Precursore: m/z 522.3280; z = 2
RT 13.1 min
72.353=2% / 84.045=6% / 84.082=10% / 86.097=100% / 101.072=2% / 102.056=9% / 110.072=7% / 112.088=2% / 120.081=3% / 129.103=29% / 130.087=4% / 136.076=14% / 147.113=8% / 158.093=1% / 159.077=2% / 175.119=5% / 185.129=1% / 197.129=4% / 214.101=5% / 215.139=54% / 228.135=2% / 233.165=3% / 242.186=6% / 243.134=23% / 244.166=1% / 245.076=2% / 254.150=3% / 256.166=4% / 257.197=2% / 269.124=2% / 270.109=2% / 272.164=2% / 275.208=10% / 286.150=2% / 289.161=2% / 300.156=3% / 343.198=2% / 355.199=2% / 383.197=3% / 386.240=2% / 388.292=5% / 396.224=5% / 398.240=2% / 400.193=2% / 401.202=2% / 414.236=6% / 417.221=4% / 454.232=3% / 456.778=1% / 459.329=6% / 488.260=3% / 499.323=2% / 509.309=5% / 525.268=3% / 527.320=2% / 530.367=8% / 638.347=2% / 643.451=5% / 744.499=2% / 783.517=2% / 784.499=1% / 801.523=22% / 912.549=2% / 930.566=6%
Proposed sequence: LEGTLAALKK
P(correct): 99%
Modified residues: none; Monoisotopic mass: 1042.6386 Da; Mass error: +2.7 ppm; Bond coverage: 9 of 9; Protein's organism: Nitrospira moscoviensis; Measured neutral mass: 1042.641 Da; Order not fixed by the main ion series: none
Annotation: 84.05 = imm E-H2O | 84.08 = imm K-NH3 | 86.10 = imm L/I | 102.06 = imm E | 129.10 = y1-H2O | 130.09 = y1-NH3 | 147.11 = y1 | 159.08 = internal GT | 185.13 = internal LA | 215.14 = a2 | 242.19 = internal LK | 243.13 = b2 | 256.17 = internal LAA | 257.20 = y2-H2O | 272.16 = a3 | 275.21 = y2 | 300.16 = b3 | 343.20 = internal GTLA | 383.20 = b4-H2O | 388.29 = y3 | 401.20 = b4 | 456.78 = y9-H2O(2+) | 459.33 = y4 | 530.37 = y5 | 638.35 = b7-H2O | 643.45 = y6 | 744.50 = y7 | 783.52 = y8-H2O | 784.50 = y8-NH3 | 801.52 = y8 | 912.55 = y9-H2O | 930.57 = y9

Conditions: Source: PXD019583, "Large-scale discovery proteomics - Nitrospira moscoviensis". The biological material was derived from Nitrospira moscoviensis. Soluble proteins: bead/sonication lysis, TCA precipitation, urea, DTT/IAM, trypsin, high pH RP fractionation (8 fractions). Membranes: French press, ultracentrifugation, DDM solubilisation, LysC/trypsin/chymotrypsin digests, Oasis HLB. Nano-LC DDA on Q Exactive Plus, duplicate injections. Experimental condition: strain: M-1; genome: NZ_CP011801.1; material: cells; medium: NOB mineral salts medium with nitrite; setting: membrane bioreactor, steady state; extract: membrane protein fraction (DDM solubilised). Proteins were proteolysed with trypsin.